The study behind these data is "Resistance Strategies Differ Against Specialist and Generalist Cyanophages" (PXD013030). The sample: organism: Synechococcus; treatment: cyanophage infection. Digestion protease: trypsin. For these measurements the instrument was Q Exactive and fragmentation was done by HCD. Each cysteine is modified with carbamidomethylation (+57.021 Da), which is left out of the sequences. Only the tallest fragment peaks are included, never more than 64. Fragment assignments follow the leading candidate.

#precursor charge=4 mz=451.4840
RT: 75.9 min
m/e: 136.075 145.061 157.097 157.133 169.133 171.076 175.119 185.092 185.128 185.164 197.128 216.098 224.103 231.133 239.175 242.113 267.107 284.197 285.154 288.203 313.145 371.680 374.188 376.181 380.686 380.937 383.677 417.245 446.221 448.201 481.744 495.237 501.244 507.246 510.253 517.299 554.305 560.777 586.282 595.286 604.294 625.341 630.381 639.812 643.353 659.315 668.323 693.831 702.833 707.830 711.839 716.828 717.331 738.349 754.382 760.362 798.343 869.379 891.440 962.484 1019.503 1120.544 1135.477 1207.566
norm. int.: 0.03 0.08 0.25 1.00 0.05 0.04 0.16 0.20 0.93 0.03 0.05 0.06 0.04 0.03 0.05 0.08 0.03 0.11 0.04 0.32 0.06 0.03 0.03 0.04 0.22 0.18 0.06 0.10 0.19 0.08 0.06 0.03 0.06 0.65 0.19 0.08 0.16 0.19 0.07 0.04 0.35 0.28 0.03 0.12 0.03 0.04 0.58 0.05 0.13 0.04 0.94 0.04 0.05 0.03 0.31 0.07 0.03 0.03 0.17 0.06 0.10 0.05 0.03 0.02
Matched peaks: y1 +R at 175.119, y2 +L at 288.203, y3 +E at 417.245, y4 +H at 554.305, y5 +A at 625.341, y6 +E at 754.382, y7 +H at 891.440, y7++ at 446.221, y8 +A at 962.484, y8++ at 481.744, y9 +G at 1019.503, y9++ at 510.253, y10 +T at 1120.544, y10++ at 560.777, y10+++ at 374.188, y11++ +S at 604.294, y12++ +A at 639.812, y13++ +G at 668.323, y14++ +S at 711.839, y15++ +P at 760.362, y15+++ at 507.246, y15++++ at 380.686, b2 +AI at 185.128, b3 +V at 284.197, y9-H2O++ at 501.244, y11-H2O++ at 595.286, y13-H2O++ at 659.315, y14-H2O++ at 702.833, a2 at 157.133, int SG at 145.061, int PS-CO at 157.097, int VP-CO at 169.133, int PS at 185.092, int VP at 197.128, int SGA at 216.098, int PSG-H2O at 224.103, int PSG at 242.113, int HE at 267.107, y15++++ M+1 at 380.937
Possible peptides:
1. AIVPSGASTGAHEAHELR	99%
Modified residues: none
Theoretical neutral mass: 1801.9071 Da
Error: -0.1 ppm
Intensity explained: 89%
Backbone bonds with an ion: 16 of 17
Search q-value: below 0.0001
Order taken from the database: A1-I2